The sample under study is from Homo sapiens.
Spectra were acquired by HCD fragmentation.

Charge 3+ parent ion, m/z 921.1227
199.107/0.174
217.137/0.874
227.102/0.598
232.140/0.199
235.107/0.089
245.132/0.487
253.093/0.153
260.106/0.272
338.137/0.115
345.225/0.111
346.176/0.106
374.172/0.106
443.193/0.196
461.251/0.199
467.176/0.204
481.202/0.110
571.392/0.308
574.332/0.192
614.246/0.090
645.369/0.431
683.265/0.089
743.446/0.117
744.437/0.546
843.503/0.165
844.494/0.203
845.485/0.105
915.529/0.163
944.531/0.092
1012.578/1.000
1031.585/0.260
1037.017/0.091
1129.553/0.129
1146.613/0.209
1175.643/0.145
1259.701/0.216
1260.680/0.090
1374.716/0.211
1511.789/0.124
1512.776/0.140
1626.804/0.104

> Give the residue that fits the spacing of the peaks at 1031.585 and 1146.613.
With a residue mass of 115.027, aspartate (D) matches the gap of 115.028.

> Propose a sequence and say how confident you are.
MLMQWGQFLDHDLDSTVVALSQAR
Confidence: 0.99

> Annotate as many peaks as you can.
y4	461.251
y5	574.332
y6	645.369
y7	744.437
y8	843.503
y10	1031.585
y11	1146.613
y12	1259.701
y13	1374.716
y14	1511.789
y15	1626.804
y20(2+)	1129.553
b2	245.132
a2	217.137
int(DH)	253.093
int(MQ)	260.106
int(LDHD)	481.202

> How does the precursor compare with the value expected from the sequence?
Using the theoretical m/z of 921.1194, one obtains an error of +3.6 ppm.

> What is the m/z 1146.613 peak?
At m/z 1146.613: y11, corresponding to the last 11 residues (DSTVVALSQAR), charge 1+.